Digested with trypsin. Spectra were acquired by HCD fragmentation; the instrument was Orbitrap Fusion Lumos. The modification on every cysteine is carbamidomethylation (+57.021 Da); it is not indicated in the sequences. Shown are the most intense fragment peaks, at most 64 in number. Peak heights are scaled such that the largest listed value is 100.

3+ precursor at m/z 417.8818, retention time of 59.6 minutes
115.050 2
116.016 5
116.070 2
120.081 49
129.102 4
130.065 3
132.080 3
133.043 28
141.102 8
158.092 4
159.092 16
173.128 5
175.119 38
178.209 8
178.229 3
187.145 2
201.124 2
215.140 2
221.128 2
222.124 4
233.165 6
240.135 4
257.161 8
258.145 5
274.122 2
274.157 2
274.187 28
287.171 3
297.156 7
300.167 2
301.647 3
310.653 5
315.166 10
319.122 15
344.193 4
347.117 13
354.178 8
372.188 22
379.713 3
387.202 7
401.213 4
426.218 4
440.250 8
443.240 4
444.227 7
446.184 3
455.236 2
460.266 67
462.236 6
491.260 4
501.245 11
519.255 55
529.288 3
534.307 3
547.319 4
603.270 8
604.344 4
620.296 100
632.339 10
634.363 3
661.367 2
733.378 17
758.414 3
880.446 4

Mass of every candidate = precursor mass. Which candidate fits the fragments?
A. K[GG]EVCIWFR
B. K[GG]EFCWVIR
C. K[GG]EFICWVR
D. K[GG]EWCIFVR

Option C.

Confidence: 0.99
Fragment ions:
175.12 y1+
274.19 y2+
460.27 y3+
620.30 y4+
310.65 y4++
733.38 y5+
880.45 y6+
372.19 b2+
519.26 b3+
632.34 b4+
158.09 y1-NH3+
257.16 y2-NH3+
443.24 y3-NH3+
222.12 y3-NH3++
603.27 y4-NH3+
354.18 b2-H2O+
501.25 b3-H2O+
344.19 a2+
491.26 a3+
604.34 a4+
274.12 int IC
319.12 int CW-CO
347.12 int CW
446.18 int CWV
120.08 immonium F
133.04 immonium C(cam)
159.09 immonium W